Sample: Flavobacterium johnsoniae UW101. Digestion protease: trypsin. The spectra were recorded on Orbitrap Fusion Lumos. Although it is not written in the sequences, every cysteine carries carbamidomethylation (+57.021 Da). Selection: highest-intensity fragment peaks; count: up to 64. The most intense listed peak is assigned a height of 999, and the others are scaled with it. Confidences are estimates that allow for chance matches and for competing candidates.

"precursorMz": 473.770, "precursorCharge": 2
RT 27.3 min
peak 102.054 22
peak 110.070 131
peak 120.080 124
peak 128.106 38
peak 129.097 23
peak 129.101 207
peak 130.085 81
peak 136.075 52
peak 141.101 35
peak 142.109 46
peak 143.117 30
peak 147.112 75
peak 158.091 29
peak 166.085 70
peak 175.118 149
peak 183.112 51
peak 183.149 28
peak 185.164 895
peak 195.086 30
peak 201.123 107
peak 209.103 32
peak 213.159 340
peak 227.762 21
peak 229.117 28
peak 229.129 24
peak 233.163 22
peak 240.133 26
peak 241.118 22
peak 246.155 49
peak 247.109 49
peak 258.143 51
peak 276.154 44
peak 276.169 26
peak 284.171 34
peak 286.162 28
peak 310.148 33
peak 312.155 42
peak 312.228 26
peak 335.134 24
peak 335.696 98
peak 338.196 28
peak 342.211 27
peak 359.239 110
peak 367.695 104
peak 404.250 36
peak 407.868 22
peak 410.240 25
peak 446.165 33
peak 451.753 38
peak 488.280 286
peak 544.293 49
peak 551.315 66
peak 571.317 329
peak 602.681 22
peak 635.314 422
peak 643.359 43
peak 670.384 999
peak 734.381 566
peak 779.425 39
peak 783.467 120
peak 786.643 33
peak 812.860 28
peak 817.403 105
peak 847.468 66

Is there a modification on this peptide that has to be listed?
Yes; oxidation on M4.

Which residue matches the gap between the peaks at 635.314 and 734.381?
The step is 99.067; valine (V) has residue mass 99.068 and matches it.

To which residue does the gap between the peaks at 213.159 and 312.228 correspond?
Measured gap 99.069 versus residue mass 99.068: a match to valine (V).

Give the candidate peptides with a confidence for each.
VIVM[Oxidation]ELAR
P(correct): 99%
Lower-ranked matches: n/a

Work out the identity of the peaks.
102.054 [imm E], 158.091 [y1-17], 175.118 [y1], 185.164 [a2], 213.159 [b2], 229.129 [y2-17], 246.155 [y2], 247.109 [int(VM[Oxidation])], 312.228 [b3], 335.696 [y6-64^2], 342.211 [y3-17], 359.239 [y3], 367.695 [y6^2], 488.280 [y4], 571.317 [y5-64], 635.314 [y5], 670.384 [y6-64], 734.381 [y6], 783.467 [y7-64], 847.468 [y7]

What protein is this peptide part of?
NADH-quinone oxidoreductase subunit D (nuoD, A5FKI7), residues 120 to 127.

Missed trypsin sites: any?
Missed sites: 0.

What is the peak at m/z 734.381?
m/z 734.381 corresponds to y6, i.e. the last 6 residues (VMELAR), charge 1+.

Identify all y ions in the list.
y1, y2, y3, y4, y5, y6 and y7.